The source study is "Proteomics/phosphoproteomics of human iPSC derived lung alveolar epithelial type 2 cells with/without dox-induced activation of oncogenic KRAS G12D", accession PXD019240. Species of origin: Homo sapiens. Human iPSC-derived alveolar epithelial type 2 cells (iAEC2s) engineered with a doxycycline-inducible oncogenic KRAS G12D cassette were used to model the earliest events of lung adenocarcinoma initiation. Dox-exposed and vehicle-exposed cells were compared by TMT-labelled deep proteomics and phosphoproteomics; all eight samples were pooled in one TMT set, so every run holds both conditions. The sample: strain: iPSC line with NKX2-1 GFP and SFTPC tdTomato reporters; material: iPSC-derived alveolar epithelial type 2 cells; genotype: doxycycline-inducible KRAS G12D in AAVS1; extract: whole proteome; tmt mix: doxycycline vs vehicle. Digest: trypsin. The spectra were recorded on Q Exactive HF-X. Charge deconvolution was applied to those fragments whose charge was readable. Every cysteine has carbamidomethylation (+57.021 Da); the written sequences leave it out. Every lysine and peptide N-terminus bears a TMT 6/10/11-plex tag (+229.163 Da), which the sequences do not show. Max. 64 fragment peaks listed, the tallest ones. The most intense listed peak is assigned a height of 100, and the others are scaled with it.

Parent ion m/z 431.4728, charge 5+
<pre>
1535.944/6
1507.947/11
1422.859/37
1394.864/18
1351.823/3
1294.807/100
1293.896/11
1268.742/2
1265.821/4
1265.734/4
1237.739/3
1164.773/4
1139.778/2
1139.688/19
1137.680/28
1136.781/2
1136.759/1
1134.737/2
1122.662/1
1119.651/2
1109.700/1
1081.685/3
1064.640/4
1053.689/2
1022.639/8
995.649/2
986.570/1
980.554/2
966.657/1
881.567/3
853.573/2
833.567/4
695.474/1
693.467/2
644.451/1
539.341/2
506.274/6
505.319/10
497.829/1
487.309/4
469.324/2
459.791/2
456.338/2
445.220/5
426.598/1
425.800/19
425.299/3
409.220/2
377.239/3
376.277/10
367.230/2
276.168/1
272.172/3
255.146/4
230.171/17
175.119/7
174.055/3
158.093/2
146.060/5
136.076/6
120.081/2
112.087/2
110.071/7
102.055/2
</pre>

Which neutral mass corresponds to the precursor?
Neutral mass: 2152.328 Da; formula: (m/z − 1.00728) × 5.

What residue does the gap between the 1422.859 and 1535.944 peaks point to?
gap=113.085; residue=leucine or isoleucine (L/I); residue mass=113.084

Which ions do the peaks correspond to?
376.277 = y1 +K; 505.319 = y2 +E; 644.451 = b2 +GK; 1164.773 = b4 +YK; 1422.859 = b6 +EE; 1535.944 = b7 +L; 487.309 = y2-H2O; 1136.781 = a4; 1394.864 = a6; 1507.947 = a7; 102.055 = immonium E; 136.076 = immonium Y; 230.171 = cleaved tag

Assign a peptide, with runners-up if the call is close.
#1 GKYKEELIEK: 0.99

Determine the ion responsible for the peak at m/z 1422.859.
The ion observed at m/z 1422.859 is b6. It represents the first 6 residues (GKYKEE), charge 1+.